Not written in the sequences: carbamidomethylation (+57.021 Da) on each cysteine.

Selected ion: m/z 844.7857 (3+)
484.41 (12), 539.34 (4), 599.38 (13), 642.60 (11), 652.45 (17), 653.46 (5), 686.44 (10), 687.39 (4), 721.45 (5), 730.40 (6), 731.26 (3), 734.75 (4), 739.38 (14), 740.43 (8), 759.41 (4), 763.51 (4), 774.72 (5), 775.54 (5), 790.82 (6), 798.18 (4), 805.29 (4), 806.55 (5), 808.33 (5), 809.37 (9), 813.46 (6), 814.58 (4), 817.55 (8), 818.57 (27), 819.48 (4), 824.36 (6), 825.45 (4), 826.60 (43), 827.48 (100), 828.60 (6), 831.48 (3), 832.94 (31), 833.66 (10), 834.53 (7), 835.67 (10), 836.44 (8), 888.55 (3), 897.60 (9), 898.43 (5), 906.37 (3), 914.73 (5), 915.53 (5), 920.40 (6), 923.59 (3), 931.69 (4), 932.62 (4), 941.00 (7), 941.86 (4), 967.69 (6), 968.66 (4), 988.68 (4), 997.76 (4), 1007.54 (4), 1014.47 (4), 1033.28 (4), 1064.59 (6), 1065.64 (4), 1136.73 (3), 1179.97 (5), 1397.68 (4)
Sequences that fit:
1) LQLLALSPGTSSSAAAGSSFSDPVLR	firm
Formula: C110H182N30O38 | Monoisotopic mass: 2531.3231 Da | Mass error: +4.8 ppm | Explained intensity: 30% | Protein's organism: Chlamydomonas reinhardtii | Neutral mass: 2531.335 Da | Order taken from the database: L1-L4, P8-G17, P23-R26
Interpreted peaks:
y4: 484.41
b5: 539.34
y5: 599.38
b6: 652.45
b6+i: 653.46
y6: 686.44
y6+i: 687.39
b7-H2O: 721.45
b7: 739.38
b7+i: 740.43
b17^2: 763.51
b8-H2O: 818.57
y7: 833.66
y7+i: 834.53
y19^2: 897.60
y20^2: 941.00
y21^2: 997.76
y9: 1007.54
y22^2: 1033.28

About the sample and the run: The sample is from Chlamydomonas reinhardtii. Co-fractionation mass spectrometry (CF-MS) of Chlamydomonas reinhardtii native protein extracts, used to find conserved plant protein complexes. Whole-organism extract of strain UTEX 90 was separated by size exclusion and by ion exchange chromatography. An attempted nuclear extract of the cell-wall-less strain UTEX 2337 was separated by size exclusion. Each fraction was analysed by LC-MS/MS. Proteolysis was carried out with trypsin. Fragments were measured at unit resolution, so match them within 0.5 m/z.